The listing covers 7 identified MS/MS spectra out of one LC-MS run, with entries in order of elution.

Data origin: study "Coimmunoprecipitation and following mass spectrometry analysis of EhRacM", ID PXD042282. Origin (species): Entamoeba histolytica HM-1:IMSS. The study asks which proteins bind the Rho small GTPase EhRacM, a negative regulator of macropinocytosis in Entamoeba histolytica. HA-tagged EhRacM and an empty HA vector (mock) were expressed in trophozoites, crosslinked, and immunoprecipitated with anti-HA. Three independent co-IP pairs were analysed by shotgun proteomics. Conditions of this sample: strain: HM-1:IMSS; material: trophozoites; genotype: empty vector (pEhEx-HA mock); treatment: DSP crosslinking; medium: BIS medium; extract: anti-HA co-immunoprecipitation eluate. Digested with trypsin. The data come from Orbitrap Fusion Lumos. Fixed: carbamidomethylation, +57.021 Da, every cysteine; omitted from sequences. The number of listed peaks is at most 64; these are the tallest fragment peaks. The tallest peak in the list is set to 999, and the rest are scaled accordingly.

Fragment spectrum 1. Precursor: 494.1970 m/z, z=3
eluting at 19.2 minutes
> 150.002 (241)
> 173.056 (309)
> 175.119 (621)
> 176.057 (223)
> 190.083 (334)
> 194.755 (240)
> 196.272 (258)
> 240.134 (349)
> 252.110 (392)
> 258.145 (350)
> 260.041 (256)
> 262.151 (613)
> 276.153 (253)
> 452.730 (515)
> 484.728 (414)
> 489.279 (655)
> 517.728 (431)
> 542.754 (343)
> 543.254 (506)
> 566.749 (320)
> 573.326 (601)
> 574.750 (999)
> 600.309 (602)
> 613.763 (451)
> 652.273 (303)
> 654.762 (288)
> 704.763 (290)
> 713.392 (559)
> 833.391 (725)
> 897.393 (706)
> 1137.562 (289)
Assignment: GDCGGHCM(+15.99)TNISR (99%)
Taxon: Entamoeba histolytica; Residues the ladder does not order: G1-D2, C7-T9, N10-I11
Fragment matches:
175.119  y1
262.151  y2
489.279  y4
897.393  y7
517.728  y8++
574.750  y10++
654.762  y11++
173.056  b2
833.391  y7-CH4SO
542.754  y10-CH4SO++
252.110  internal GGH

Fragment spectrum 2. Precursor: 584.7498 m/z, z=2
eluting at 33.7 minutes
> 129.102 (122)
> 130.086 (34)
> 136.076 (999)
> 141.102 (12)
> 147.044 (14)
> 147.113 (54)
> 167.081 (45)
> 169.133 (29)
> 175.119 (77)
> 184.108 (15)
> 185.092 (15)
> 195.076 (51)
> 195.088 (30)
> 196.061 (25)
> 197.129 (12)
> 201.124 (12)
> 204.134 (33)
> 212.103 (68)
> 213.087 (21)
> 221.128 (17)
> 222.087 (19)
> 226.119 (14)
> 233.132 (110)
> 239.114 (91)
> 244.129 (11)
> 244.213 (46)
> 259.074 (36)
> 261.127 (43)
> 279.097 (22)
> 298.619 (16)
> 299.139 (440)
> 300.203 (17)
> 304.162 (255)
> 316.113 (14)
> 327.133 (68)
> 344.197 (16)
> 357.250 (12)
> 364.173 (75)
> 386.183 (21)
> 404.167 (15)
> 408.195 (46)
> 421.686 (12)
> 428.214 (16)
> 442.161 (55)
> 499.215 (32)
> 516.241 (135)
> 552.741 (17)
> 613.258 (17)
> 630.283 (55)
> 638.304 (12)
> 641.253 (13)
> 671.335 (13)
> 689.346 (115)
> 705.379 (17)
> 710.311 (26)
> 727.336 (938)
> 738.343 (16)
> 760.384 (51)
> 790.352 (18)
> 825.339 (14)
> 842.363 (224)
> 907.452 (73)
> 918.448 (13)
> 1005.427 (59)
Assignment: YYDPNPDER (99%)
Taxon: Entamoeba histolytica; Residues the ladder does not order: P6-D7
Fragment matches:
175.119  y1
304.162  y2
516.241  y4
630.283  y5
727.336  y6
364.173  y6++
842.363  y7
421.686  y7++
1005.427  y8
327.133  b2
442.161  b3
499.215  y4-NH3
613.258  y5-NH3
710.311  y6-NH3
825.339  y7-NH3
299.139  a2
184.108  internal PN-CO
185.092  internal DP-CO
212.103  internal PN
213.087  internal DP
279.097  internal YD
136.076  imm. Y

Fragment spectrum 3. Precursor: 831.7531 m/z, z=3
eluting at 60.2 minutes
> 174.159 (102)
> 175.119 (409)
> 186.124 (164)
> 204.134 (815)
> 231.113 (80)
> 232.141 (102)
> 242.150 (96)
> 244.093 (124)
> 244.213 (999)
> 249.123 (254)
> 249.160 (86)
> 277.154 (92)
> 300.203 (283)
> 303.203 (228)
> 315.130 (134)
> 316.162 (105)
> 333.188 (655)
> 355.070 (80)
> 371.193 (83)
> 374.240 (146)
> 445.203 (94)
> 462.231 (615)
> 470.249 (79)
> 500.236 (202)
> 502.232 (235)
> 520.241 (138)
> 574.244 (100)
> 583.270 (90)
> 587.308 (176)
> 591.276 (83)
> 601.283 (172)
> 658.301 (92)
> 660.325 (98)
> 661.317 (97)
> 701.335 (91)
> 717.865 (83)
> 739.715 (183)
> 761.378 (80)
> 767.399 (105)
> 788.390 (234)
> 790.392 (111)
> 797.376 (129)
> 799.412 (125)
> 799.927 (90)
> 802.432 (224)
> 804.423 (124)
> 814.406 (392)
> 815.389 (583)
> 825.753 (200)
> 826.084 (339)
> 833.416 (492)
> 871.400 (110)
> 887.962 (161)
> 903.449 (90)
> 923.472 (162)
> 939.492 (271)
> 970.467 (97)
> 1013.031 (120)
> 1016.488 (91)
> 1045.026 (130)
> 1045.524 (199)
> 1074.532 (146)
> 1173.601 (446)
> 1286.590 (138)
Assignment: EFKDQALEVLM(+15.99)PHHGELEAVGK (90%)
Taxon: Entamoeba histolytica; Residues the ladder does not order: E1-F2, L7-L10, M11-H13, G15-E18, G21-K22
Fragment matches:
204.134  y2
303.203  y3
374.240  y4
802.432  y8
939.492  y9
470.249  y9++
887.962  y16++
923.472  y17++
1045.026  y19++
739.715  y20+++
520.241  b4
587.308  b10++
186.124  y2-H2O
502.232  b4-H2O
814.406  b7-H2O
815.389  b7-NH3
249.123  a2
825.753  prec-H2O+++
826.084  prec-NH3+++
315.130  internal DQA
1045.524  y19++ isotope

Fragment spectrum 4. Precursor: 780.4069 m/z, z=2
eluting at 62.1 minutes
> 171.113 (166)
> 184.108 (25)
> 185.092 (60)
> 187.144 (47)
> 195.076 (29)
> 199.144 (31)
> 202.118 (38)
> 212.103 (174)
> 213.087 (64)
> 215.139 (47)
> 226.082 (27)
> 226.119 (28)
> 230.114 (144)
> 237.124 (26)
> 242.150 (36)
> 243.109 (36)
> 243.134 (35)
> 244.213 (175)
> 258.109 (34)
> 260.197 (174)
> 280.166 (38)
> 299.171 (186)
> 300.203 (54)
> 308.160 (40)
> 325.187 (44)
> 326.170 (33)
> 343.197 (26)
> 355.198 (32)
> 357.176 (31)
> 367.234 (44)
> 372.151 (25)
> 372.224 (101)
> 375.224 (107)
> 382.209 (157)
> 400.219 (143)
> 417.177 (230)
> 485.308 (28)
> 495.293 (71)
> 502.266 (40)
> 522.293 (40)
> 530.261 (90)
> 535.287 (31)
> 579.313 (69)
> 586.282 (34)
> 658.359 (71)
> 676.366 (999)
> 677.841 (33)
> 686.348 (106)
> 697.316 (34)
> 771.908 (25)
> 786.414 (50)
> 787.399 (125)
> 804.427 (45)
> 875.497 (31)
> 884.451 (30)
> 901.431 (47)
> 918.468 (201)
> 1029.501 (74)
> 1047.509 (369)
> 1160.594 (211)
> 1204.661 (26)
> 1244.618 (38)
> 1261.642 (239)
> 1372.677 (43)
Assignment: GIQTLENQPGFDLK (99%)
Taxon: Entamoeba histolytica; Residues the ladder does not order: G1-I2, L13-K14
Fragment matches:
260.197  y2
375.224  y3
522.293  y4
579.313  y5
676.366  y6
804.427  y7
918.468  y8
1047.509  y9
1160.594  y10
1261.642  y11
171.113  b2
299.171  b3
400.219  b4
884.451  b8
658.359  y6-H2O
786.414  y7-H2O
787.399  y7-NH3
1029.501  y9-H2O
1244.618  y11-NH3
1372.677  y12-NH3
686.348  y12-H2O++
382.209  b4-H2O
495.293  b5-H2O
372.224  a4
187.144  internal TL-CO
202.118  internal QT-CO
212.103  internal QT-H2O
215.139  internal TL
226.119  internal QP
230.114  internal QT
242.150  internal IQ
243.109  internal NQ
243.134  internal LE
325.187  internal IQT-H2O
343.197  internal IQT
357.176  internal LEN
372.151  internal ENQ
417.177  internal PGFD
530.261  internal PGFDL

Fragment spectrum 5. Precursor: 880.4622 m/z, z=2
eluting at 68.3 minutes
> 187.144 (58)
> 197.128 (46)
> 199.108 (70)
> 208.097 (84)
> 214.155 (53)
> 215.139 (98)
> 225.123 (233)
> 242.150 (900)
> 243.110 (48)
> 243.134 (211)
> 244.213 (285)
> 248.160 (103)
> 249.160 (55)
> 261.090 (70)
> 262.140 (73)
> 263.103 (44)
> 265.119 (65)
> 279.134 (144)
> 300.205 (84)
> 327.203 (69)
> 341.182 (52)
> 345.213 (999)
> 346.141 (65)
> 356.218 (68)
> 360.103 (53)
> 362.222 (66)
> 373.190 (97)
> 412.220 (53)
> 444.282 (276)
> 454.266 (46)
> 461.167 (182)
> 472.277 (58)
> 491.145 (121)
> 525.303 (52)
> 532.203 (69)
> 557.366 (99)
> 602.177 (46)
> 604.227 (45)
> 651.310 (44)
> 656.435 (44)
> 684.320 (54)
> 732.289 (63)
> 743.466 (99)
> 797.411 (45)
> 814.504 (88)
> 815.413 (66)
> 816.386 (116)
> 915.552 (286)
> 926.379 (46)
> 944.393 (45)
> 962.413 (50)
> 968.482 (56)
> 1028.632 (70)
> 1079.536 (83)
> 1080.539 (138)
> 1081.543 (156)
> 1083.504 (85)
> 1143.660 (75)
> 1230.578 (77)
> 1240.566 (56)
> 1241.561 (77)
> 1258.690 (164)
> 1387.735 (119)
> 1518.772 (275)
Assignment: LQMEDDITASVIVPTK (99%)
Residues the ladder does not order: L1-Q2, T15-K16
Fragment matches:
248.160  y2
345.213  y3
444.282  y4
557.366  y5
656.435  y6
743.466  y7
814.504  y8
915.552  y9
1028.632  y10
1143.660  y11
1258.690  y12
1387.735  y13
1518.772  y14
242.150  b2
373.190  b3
732.289  b6
327.203  y3-H2O
815.413  y15-NH3++
225.123  b2-NH3
214.155  a2
187.144  internal IT-CO
197.128  internal VP
199.108  internal PT
215.139  internal IT
261.090  internal ME
360.103  internal EDD
491.145  internal MEDD

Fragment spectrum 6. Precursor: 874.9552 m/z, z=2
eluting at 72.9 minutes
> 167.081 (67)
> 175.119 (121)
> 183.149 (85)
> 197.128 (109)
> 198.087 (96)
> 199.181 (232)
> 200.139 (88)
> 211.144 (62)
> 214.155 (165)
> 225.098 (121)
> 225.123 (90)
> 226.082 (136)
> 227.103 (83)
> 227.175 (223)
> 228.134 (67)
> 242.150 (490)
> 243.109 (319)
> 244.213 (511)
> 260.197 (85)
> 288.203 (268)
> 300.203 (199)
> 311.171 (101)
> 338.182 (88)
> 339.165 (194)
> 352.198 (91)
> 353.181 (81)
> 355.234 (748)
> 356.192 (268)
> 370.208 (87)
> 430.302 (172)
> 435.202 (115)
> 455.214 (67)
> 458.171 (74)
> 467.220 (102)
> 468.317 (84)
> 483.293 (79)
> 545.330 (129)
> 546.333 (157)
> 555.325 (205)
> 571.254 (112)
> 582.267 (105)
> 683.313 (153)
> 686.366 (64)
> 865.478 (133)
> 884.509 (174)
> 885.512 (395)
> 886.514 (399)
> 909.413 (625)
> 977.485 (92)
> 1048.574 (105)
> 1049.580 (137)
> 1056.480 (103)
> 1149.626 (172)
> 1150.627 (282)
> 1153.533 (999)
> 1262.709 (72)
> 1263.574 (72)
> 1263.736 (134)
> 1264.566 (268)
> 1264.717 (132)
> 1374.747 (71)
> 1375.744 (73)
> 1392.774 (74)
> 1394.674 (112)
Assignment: ILQIQPFPETFCQK (99%)
Taxon: Entamoeba histolytica; Residues the ladder does not order: P8-E9, C12-K14
Fragment matches:
435.202  y3
582.267  y4
683.313  y5
909.413  y7
455.214  y7++
1056.480  y8
1153.533  y9
1394.674  y11
227.175  b2
355.234  b3
468.317  b4
1263.574  y10-H2O
1264.566  y10-NH3
1048.574  b9-H2O
1149.626  b10-H2O
199.181  a2
370.208  internal QIQ
483.293  internal LQIQ
1049.580  b9-H2O isotope

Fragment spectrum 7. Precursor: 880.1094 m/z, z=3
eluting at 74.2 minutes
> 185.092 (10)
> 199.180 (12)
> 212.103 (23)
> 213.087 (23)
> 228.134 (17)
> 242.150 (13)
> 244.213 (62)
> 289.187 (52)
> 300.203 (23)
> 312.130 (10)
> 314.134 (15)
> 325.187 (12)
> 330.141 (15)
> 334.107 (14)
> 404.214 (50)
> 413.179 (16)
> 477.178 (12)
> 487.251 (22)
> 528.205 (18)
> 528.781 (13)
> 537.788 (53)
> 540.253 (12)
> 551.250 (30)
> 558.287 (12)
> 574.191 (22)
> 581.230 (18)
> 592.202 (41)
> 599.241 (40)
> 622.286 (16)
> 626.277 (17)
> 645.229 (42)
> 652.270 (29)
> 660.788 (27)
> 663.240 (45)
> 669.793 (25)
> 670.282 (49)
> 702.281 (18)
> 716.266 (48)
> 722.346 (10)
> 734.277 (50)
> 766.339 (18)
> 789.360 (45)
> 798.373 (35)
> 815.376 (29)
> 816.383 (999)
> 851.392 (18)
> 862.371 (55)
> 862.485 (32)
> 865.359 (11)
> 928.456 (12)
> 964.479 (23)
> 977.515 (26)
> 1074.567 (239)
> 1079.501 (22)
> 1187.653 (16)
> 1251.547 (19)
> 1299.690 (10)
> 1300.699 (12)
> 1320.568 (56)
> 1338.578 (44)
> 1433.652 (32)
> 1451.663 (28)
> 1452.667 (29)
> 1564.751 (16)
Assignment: LNELHDELDGDSLIPDTSTAELLK (90%)
Taxon: Entamoeba histolytica; Residues the ladder does not order: L1-N2, E3-D6, G10-D11, T17-K24
Fragment matches:
862.485  y8
977.515  y9
1074.567  y10
537.788  y10++
1187.653  y11
228.134  b2
722.346  b6
851.392  b7
964.479  b8
1079.501  b9
540.253  b9++
1251.547  b11
626.277  b11++
1338.578  b12
669.793  b12++
1451.663  b13
1564.751  b14
528.781  y10-H2O++
1320.568  b12-H2O
660.788  b12-H2O++
1433.652  b13-H2O
314.134  internal PDT
1452.667  b13 isotope